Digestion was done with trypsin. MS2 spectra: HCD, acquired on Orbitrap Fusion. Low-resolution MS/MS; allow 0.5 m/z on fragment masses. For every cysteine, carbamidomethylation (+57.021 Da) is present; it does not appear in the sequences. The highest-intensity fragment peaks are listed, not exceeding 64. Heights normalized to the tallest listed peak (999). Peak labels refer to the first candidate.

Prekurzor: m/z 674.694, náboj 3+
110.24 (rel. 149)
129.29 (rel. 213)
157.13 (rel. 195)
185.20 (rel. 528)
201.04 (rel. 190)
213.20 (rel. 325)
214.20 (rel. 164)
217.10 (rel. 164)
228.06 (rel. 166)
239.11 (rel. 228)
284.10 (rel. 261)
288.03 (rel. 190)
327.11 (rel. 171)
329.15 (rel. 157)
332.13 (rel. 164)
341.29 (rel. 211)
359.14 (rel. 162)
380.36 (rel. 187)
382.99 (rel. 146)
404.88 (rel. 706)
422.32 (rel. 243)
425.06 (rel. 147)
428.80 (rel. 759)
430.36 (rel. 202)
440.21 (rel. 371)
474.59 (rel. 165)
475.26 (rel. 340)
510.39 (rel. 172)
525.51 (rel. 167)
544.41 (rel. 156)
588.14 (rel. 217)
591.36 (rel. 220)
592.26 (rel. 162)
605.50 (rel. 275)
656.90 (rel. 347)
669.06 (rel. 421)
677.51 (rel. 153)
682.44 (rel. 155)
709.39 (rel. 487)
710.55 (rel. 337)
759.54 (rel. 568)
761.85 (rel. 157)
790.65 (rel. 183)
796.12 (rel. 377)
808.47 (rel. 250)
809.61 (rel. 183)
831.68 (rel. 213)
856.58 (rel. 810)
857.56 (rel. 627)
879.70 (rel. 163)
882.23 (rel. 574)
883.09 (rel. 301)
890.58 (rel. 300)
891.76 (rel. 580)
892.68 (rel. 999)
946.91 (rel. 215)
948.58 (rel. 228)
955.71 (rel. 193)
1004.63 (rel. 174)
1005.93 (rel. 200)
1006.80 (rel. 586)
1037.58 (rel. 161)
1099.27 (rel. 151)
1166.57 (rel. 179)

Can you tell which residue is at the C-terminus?
K (lysine).

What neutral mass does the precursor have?
(m/z − 1.00728) × 3 = 2021.060 Da.

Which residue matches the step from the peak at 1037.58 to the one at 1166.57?
Taking the difference yields 128.99, in agreement with glutamate (E), residue mass 129.04.

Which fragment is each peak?
y5 = 591.36, y7 +PA = 759.54, y7²⁺ = 380.36, y8 +P = 856.58, y8²⁺ = 428.80, b3 +DGR = 329.15, b5 +PV = 525.51, b7 +AL = 709.39, b8 +V = 808.47, b8²⁺ = 404.88, b9 +A = 879.70, b9²⁺ = 440.21, b11 +SA = 1037.58, b12 +E = 1166.57, b10-H2O = 948.58, b11-H2O²⁺ = 510.39, prec-H2O³⁺ = 669.06

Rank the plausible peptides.
DGRPVALVASAEPPAPFEAK - near certain

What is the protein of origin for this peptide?
DUF4159 domain-containing protein (KEC54_08460, A0AAX3WLJ7), residues 127 to 146.

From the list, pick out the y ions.
y5, y7 and y8.

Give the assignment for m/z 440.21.
The ion b9²⁺ accounts for m/z 440.21: the first 9 residues (DGRPVALVA), charge 2+.

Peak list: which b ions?
b3, b5, b7, b8, b9, b11 and b12.